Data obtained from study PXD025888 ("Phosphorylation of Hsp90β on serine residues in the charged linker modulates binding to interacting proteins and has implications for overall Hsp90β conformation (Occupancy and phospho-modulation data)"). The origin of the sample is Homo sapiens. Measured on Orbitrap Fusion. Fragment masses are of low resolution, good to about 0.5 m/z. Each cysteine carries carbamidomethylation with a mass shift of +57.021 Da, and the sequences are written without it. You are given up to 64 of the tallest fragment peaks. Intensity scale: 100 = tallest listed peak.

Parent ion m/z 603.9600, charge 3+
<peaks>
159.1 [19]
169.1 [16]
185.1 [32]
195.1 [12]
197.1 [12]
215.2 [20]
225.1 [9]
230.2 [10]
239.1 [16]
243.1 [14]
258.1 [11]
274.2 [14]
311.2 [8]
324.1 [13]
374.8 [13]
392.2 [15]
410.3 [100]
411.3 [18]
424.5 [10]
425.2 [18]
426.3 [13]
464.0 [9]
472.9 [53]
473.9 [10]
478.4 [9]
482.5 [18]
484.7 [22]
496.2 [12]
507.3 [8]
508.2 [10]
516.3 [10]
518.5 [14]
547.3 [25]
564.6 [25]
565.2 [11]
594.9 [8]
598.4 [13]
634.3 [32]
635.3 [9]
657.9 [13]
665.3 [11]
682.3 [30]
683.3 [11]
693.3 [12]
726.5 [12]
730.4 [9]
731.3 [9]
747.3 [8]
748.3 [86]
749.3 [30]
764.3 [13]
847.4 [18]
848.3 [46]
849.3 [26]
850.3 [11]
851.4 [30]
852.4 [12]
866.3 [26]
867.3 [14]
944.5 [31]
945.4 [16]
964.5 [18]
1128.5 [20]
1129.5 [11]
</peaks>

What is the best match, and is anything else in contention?
WATHGEPSPVNSHPQR(+10)
Certainty: confident

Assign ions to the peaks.
immonium W at 159.1, y1 at 185.1, a2 at 230.2, b2 at 258.1, y4 2+ at 274.2, y6 2+ at 374.8, y3-H2O at 392.2, y3 at 410.3, y3 iso1 at 411.3, y8 2+ at 472.9, b9 2+ at 482.5, b4 at 496.2, y9-H2O 2+ at 507.3, y9 2+ at 516.3, y4 at 547.3, y10 2+ at 565.2, y5 at 634.3, y5 iso1 at 635.3, y12 2+ at 657.9, b6 at 682.3, b6 iso1 at 683.3, y13 2+ at 726.5, y6-H2O at 730.4, y6 at 748.3, y7 at 847.4, b8-H2O at 848.3, b8-H2O iso1 at 849.3, b8 at 866.3, b8 iso1 at 867.3, y8 at 944.5, y10 at 1128.5, y10 iso1 at 1129.5

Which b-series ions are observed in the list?
b2, b4, b6, b8 and b9.

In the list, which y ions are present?
y1, y3, y4, y5, y6, y7, y8, y9, y10, y12 and y13.

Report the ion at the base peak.
The ion y3 gives the peak at m/z 410.3; it corresponds to the last 3 residues (PQR), charge 1+.